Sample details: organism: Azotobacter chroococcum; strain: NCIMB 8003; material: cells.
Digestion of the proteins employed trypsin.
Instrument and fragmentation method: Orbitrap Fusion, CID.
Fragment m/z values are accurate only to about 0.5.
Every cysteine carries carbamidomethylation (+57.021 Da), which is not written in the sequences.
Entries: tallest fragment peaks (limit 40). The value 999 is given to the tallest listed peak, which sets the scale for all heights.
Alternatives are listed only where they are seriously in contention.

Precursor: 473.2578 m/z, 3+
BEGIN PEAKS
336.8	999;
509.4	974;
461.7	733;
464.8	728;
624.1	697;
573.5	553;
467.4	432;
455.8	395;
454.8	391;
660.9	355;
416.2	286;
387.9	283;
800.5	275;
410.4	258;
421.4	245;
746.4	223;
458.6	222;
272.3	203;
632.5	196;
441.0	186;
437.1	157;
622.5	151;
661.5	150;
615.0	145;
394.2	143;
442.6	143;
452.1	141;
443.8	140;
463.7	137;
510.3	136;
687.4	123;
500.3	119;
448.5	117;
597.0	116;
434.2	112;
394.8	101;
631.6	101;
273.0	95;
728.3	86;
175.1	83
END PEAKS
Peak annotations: {"y5 2+": 336.8, "y8 2+": 509.4, "y10 2+": 624.1, "y9 2+": 573.5, "prec-H2O 3+": 467.4, "b7": 746.4, "y7 2+": 458.6, "y4 2+": 272.3, "b11 2+": 622.5, "y6 2+": 394.2, "b7-H2O": 728.3, "y1": 175.1}
Ranked matches:
1) GNTKTEDEVLRR [confident, 99%]
Mods: none | Error: +13.7 ppm | Explained intensity: 43% | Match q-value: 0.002 | Observed mass: 1416.752 Da | Order not shown by the fragments: G1-N2, V9-R11